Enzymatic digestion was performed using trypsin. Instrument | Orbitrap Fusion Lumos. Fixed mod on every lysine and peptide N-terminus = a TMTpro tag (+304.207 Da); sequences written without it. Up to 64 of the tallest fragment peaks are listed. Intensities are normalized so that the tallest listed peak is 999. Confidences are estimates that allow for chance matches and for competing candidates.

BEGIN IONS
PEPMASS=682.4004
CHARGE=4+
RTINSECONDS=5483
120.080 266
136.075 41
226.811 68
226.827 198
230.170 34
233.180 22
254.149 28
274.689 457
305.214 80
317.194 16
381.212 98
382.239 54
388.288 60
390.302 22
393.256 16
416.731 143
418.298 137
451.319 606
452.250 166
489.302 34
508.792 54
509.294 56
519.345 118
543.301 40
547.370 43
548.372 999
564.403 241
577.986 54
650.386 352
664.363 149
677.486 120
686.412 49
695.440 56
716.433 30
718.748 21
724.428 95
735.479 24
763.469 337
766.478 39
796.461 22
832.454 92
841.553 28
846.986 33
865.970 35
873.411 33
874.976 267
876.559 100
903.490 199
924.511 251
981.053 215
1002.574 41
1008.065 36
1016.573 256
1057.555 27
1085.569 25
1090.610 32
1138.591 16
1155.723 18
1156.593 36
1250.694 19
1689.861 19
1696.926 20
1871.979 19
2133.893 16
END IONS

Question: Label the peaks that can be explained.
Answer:
- 451.32: y1 +K
- 548.37: y2 +P
- 274.69: y2^2+
- 695.44: y3 +F
- 766.48: y4 +A
- 796.46: y11^2+
- 846.99: y12^2+ +T
- 418.30: b1 +L
- 519.35: b2 +T
- 650.39: b3 +M
- 763.47: b4 +L
- 876.56: b5 +L
- 1250.69: b9
- 874.98: b13^2+
- 924.51: b14^2+ +V
- 981.05: b15^2+ +I
- 1016.57: b16^2+ +A
- 865.97: b13-H2O^2+
- 1008.07: b16-NH3^2+
- 390.30: a1
- 735.48: a4
- 120.08: imm(F)
- 305.21: intact tag

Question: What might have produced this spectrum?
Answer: LTMLLTGTDNIRDVIAFPK
Est. probability: 0.99

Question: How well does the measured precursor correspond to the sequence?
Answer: m/z calculated: 682.3997. Resulting error: +1.0 ppm.